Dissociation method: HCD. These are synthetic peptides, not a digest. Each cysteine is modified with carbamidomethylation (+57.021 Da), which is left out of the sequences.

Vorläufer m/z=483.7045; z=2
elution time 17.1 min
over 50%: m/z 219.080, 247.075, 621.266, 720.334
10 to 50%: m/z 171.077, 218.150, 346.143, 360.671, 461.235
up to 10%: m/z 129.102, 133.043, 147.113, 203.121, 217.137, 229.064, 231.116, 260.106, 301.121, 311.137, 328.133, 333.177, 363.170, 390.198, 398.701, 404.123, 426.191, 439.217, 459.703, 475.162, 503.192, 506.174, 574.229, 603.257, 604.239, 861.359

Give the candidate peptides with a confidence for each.
DMVCAGDAK
How sure: 0.99
Other contenders: none

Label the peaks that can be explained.
ion	m/z
y1 +K	147.113
y2 +A	218.150
y3 +D	333.177
y4 +G	390.198
y5 +A	461.235
y6 +C	621.266
y6++	311.137
y7 +V	720.334
y7++	360.671
y8++ +M	426.191
b2 +DM	247.075
b3 +V	346.143
b4 +C	506.174
y1-H2O	129.102
y6-H2O	603.257
y6-NH3	604.239
b2-H2O	229.064
b3-H2O	328.133
a2	219.080
int MV-CO	203.121
int MV	231.116
int VC	260.106
int CAGD	404.123
C(cam) immonium	133.043

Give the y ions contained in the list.
y1, y2, y3, y4, y5, y6, y7 and y8.

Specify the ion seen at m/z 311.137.
The peak at m/z 311.137 is the ion y6++, which here means the last 6 residues (CAGDAK), charge 2+.

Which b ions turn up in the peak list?
b2, b3 and b4.

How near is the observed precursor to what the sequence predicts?
Error -0.2 ppm vs. calculated m/z 483.7046.